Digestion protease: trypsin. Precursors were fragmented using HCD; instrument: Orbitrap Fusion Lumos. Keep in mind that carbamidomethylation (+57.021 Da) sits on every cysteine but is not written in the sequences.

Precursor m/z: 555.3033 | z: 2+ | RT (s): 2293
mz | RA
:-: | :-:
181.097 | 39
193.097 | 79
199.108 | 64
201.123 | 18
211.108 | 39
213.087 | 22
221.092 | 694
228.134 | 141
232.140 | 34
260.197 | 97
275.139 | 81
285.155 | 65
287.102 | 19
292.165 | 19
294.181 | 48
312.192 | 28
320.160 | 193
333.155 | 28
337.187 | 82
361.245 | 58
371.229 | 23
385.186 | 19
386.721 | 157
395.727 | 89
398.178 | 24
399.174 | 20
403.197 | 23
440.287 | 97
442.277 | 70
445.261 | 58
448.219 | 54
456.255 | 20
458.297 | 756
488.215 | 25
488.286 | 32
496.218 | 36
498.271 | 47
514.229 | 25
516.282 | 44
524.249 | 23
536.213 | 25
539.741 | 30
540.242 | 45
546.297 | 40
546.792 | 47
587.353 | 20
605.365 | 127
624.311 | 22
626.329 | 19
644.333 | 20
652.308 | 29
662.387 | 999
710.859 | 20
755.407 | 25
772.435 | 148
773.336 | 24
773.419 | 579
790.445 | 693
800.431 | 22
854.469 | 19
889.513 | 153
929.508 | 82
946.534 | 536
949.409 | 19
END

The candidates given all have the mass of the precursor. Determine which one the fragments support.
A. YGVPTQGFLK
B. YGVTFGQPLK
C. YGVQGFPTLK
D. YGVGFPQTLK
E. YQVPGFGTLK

YGVQGFPTLK (C). Tally of matched b and y ions: 8 for A, 8 for B, 14 for C, 10 for D and 3 for E.

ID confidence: high
Annotated peaks:
662.387: y6
458.297: y4
221.092: b2
790.445: y7
773.419: y7-17
946.534: y9
320.160: b3
386.721: y7-18^2
889.513: y8
772.435: y7-18
228.134: int. VQ
605.365: y5
260.197: y2
440.287: y4-18
395.727: y7^2
929.508: y9-17
193.097: a2
285.155: int. GVQ
199.108: int. PT
361.245: y3
445.261: y8^2
448.219: b4
294.181: y5-18^2
546.792: precursor-17^2
546.297: precursor-18^2
181.097: int. PT-18
652.308: b6
312.192: int. PTL
333.155: int. QGF
488.215: b5-17
403.197: int. GFPT
624.311: a6
587.353: y5-18
292.165: a3